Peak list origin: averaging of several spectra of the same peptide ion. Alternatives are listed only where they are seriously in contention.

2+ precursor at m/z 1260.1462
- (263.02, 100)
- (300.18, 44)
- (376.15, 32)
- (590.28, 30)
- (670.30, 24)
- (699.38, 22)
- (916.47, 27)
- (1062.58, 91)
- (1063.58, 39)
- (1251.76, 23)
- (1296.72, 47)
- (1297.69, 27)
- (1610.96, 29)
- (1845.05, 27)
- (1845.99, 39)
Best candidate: DM[Oxidation]VEAISFSNLYAPEHLIINVK
Certainty: fairly confident, 90%
Mods: oxidation on M2; Molecular formula: C114H179N27O35S; Calculated mass: 2518.2778 Da; Bonds covered: 6 of 21; Residues the ladder does not order: D1-M2, V3-I6, S7-F8, S9-L11, Y12-A13, P14-H16, L17-K22
Marked peaks:
263.02,b2+
1062.58,y9+
1296.72,y11+
1063.58,y9+ 13C
1845.99,y16+ 13C
1610.96,y14+
1845.05,y16+
1297.69,y11+ 13C
699.38,y6+

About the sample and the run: The biological material was derived from Zea mays. Fragmentation | HCD. The fragment scans are low resolution (about ±0.5 m/z).